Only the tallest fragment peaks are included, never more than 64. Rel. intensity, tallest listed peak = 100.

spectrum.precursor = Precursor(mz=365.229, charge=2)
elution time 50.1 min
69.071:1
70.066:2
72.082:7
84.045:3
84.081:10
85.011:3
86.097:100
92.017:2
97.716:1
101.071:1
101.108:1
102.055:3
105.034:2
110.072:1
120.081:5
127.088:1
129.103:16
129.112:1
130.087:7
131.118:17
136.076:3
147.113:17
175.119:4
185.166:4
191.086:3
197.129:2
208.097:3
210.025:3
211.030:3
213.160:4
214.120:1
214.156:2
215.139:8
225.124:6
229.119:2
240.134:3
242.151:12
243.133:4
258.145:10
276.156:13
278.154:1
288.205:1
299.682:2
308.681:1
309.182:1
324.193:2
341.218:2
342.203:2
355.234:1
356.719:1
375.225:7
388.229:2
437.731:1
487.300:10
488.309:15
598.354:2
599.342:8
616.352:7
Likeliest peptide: AVAIDLK (prob. 50%) / other (prob. 50%)
Measured neutral mass: 728.443 Da
What each peak is: 72.082 -> imm(V), 84.081 -> imm(K-NH3), 86.097 -> imm(L/I), 101.108 -> imm(K), 129.103 -> y1-H2O, 130.087 -> y1-NH3, 147.113 -> y1, 214.156 -> a3, 229.119 -> internal ID, 242.151 -> b3, 342.203 -> internal IDL, 355.234 -> b4, 356.719 -> precursor-NH3^2, 375.225 -> y3, 488.309 -> y4

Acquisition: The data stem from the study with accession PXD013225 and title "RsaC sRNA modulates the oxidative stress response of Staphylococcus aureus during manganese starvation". Sample species: Staphylococcus aureus. Sample details: material: cytoplasmic proteins; method: label-free nanoLC-MS/MS. The sample was digested using trypsin.